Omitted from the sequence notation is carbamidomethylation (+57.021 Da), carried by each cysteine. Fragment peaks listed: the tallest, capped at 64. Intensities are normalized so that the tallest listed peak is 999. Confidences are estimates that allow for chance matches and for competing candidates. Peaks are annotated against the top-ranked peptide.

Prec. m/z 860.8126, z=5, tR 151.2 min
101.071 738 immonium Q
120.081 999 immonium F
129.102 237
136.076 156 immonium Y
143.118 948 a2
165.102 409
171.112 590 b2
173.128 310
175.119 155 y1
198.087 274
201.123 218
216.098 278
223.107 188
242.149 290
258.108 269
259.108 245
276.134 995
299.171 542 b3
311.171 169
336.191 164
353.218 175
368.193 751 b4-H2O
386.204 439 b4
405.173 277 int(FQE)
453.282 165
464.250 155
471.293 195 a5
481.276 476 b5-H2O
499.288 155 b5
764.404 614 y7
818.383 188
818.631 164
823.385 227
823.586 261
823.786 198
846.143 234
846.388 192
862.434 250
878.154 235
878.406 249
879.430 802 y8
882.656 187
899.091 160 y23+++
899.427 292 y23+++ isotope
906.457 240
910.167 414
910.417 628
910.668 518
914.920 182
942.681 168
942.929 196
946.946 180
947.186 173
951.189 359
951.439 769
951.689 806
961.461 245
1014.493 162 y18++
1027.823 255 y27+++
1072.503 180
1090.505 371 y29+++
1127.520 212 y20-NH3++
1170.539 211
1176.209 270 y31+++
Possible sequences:
1. GLQSIFQEQGMAESVHTWQDHGYLATYTNKN(deam)GSFANLR, probability 90%
Molecular formula: C189H279N53O61S | Monoisotopic mass: 4299.0080 Da | Precursor mass error: +4.3 ppm | Explained intensity: 44% | Backbone bonds with an ion: 12 of 37 | Organism: Homo sapiens | Neutral mass: 4299.027 Da

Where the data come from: This sample is of Homo sapiens origin. Recorded for this sample: material: prostate tissue, FFPE radical prostatectomy; extract: whole cell protein extract, FASP digest; method: super-SILAC spike-in, SAX fractionation, Q Exactive. Digested with trypsin. Note that fragmentation was by HCD.